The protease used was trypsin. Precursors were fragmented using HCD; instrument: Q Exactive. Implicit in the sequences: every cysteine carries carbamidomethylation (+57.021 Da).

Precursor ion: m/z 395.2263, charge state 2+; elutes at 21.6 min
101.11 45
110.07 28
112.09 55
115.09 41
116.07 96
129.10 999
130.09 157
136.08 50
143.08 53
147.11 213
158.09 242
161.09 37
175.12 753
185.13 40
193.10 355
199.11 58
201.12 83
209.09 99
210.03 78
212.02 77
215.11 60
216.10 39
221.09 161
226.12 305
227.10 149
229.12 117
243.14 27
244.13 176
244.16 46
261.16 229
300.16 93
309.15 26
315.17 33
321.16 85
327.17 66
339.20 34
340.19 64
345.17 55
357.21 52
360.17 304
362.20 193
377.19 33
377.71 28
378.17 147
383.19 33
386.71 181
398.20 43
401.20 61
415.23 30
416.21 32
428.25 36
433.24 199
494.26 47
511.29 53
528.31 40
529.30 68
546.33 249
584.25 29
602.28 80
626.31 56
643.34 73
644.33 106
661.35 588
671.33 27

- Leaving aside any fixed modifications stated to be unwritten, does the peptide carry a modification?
  No reportable modification.

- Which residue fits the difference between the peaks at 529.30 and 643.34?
  The interval measures 114.04 and matches asparagine (N), residue mass 114.04.

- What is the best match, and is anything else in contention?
  - KDLATNK (high, 99%)

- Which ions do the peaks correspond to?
  129.10 y(1)-H2O; 661.35 y(6); 226.12 b(2)-H2O; 546.33 y(5); 261.16 y(2); 147.11 y(1); 433.24 y(4); 362.20 y(3); 386.71 parent-NH3^2+; 244.13 b(2); 130.09 y(1)-NH3; 227.10 b(2)-NH3; 229.12 int. DL; 644.33 y(6)-NH3; 300.16 int. DLA; 201.12 int. DL-CO; 643.34 b(6); 529.30 b(5); 340.19 b(3)-NH3; 401.20 int. DLAT; 626.31 b(6)-NH3; 345.17 y(3)-NH3; 511.29 b(5)-H2O; 357.21 b(3); 101.11 a(1); 185.13 int. LA; 528.31 y(5)-H2O; 216.10 int. TN; 428.25 b(4); 339.20 b(3)-H2O; 416.21 y(4)-NH3; 415.23 y(4)-H2O; 243.14 y(2)-H2O

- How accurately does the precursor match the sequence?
  The mass error is -1.5 ppm, as the calculated m/z is 395.2269.

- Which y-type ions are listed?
  y1, y2, y3, y4, y5 and y6.